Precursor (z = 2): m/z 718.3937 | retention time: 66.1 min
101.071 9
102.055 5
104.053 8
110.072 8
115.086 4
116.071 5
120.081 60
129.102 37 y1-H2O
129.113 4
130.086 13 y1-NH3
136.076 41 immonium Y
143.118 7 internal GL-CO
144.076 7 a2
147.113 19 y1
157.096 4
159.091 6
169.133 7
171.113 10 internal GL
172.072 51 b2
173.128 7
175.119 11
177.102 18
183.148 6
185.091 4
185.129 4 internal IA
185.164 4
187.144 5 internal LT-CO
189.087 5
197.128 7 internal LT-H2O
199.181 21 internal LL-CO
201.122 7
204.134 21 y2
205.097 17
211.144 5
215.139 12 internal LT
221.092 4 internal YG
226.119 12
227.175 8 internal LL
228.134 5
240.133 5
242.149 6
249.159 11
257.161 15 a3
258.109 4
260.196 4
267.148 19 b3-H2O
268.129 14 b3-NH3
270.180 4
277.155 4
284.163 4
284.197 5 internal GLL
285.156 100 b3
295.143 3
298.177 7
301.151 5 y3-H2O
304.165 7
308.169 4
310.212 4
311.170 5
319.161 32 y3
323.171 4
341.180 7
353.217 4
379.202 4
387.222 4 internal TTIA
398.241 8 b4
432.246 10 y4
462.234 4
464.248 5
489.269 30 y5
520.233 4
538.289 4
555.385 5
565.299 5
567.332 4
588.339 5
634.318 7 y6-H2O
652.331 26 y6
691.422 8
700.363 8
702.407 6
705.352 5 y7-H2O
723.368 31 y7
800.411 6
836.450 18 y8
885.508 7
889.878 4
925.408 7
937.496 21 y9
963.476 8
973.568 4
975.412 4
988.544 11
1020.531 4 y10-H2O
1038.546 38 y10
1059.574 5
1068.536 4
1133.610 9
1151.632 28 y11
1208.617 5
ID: NGLLTTIAYGLDGK
Match confidence: almost certain, 99%
Modified residues: none
Monoisotopic mass: 1434.7718 Da
Precursor mass error: +0.7 ppm
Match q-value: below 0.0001
Protein: Glycerol kinase (glpK, A0ABU7IRE8)
Location: 280-293
Observed mass: 1434.773 Da

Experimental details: Organism of origin: Maribacter sp. MAR_2009_72. Sample conditions: strain: MAR_2009_72 (DSM 29384); material: cells; medium: HaHa_100V with 0.3 g/L casamino acids; treatment: galactose; dose: 2 g/L; time: harvest at OD600 0.25. Protein cleavage by trypsin. For these measurements the instrument was Q Exactive HF and fragmentation was done by HCD.